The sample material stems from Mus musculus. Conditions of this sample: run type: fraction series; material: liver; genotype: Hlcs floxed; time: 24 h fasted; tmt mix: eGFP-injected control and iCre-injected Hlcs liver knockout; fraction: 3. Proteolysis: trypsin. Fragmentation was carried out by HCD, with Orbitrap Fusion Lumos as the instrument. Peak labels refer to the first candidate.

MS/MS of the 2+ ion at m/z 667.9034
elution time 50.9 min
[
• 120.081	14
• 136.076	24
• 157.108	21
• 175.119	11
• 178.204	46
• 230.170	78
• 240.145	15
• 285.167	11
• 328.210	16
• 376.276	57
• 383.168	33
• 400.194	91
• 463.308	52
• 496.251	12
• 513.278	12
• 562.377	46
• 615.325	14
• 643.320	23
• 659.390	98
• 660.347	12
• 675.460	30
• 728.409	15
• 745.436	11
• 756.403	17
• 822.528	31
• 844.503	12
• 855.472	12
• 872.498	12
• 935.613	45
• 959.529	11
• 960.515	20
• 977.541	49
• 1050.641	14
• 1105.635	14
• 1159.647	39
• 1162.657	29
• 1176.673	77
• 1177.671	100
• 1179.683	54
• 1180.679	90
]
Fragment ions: y1 376.276; y2 463.308; y3 562.377; y4 675.460; y5 822.528; y6 935.613; y7 1050.641; b2 285.167; b3 400.194; b4 513.278; b5 660.347; b7 872.498; b8 959.529; b3-NH3 383.168; b4-NH3 496.251; b5-NH3 643.320; b6-NH3 756.403; b7-NH3 855.472; a7 844.503; parent-NH3^2 659.390; imm(F) 120.081; cleaved tag 230.170
Rank 1: RQDLFIVSK[+229.1629]
Probability correct: 99%
Alternatives: none found
Calculated mass: 1333.7921 Da
Precursor mass error: +0.1 ppm
Intensity explained: 53%
Bonds covered: 7 of 8
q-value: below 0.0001
Source protein: Aldo-keto reductase family 1 member B1 (Akr1b1, P45376)
Location: 70-78
Organism: Mus musculus
Measured neutral mass: 1333.792 Da